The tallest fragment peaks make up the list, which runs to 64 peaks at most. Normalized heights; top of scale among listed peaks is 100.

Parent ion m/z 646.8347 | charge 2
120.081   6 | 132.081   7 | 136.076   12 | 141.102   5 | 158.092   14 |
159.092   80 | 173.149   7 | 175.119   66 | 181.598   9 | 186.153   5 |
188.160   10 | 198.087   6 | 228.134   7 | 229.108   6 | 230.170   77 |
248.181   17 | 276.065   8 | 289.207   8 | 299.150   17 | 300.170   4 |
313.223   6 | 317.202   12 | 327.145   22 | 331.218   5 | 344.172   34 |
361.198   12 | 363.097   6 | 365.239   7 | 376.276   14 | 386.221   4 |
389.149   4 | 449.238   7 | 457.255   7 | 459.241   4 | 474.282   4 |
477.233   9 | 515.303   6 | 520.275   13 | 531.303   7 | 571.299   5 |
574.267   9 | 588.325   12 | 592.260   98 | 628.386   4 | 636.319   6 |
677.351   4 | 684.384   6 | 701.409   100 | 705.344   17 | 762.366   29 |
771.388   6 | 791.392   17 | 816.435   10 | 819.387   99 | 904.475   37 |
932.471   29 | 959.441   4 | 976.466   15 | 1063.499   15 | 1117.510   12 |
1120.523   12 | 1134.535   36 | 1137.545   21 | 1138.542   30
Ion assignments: y1 +R 175.119 | y2 +W 361.198 | y3 +L 474.282 | y4 +G 531.303 | y5 +G 588.325 | y6 +L 701.409 | y7 +D 816.435 | y8 +C(+57.02) 976.466 | b1 +(+229.16)-S 317.202 | b2 +C(+57.02) 477.233 | b3 +D 592.260 | b4 +L 705.344 | b5 +G 762.366 | b6 +G 819.387 | b7 +L 932.471 | y1-NH3 158.092 | y2-NH3 344.172 | y3-NH3 457.255 | y5-NH3 571.299 | y6-NH3 684.384 | y8-NH3 959.441 | a1 289.207 | a2 449.238 | a4 677.351 | a6 791.392 | a7 904.475 | int. LGG 228.134 | int. C(+57.02)D 276.065 | int. LW 300.170 | int. C(+57.02)DL 389.149 | immonium W 159.092 | intact tag 230.170
Candidate sequences: {"(+229.16)-SC(+57.02)DLGGLWR": "99%"}
Mods: a TMT 6/10/11-plex tag on the N-terminus and carbamidomethylation on C2
Chemical formula: C53[13C]4H90N15[15N]O16S
Calculated monoisotopic mass: 1291.6546 Da
Bond coverage: 8 of 8
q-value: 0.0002
Neutral mass: 1291.655 Da

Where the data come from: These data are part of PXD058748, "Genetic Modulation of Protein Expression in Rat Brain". Organism(s): Rattus norvegicus. enzyme=trypsin. Run on Orbitrap Fusion, fragmented with HCD.